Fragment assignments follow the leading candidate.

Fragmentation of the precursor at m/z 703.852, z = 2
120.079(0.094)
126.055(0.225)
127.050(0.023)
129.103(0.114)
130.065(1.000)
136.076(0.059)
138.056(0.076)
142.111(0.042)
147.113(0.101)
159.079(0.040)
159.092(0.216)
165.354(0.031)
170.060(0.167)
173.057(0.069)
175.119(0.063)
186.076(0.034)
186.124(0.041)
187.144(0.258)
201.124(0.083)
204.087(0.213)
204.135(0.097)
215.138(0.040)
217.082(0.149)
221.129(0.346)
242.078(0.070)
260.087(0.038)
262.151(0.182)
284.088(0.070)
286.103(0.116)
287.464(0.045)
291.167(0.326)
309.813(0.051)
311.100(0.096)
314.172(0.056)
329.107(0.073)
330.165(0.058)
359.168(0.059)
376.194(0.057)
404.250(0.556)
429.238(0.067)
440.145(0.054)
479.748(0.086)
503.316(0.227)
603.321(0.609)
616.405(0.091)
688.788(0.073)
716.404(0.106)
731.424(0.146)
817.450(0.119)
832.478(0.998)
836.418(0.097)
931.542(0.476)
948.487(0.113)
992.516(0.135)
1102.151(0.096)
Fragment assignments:
y1	147.113
y2	204.135
y3	291.167
y4	404.250
y5	503.316
y6	616.405
y7	731.424
y8	832.478
y9	931.542
b2	173.057
b3	260.087
y1-H2O	129.103
y2-H2O	186.124
b3-H2O	242.078
b4-H2O	329.107
internal-EVT	330.165
internal-VTDL	429.238
Proposed sequence: GDSSEVTDLVLSGK
Assignment confidence: 0.99
Mods: none
Calculated mass: 1405.6937 Da
Backbone bonds with an ion: 11 of 13
Protein match: DUF1682 domain-containing protein (PF3D7_0318900, O77369)
Order taken from the database: G1-D2, S4-E5

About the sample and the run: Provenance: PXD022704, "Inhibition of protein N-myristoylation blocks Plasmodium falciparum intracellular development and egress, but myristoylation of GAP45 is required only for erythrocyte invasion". The analysed material came from Plasmodium falciparum 3D7. The sample: strain: 3D7; material: schizont-stage parasites (saponin-lysed infected erythrocytes); treatment: vehicle (DMSO); time: 11 hours labelling, 34 to 45 hours post-invasion; medium: RPMI 1640 with Albumax II; extract: YnMyr-labelled proteins, neutravidin enriched. Digest: trypsin. Run on Q Exactive.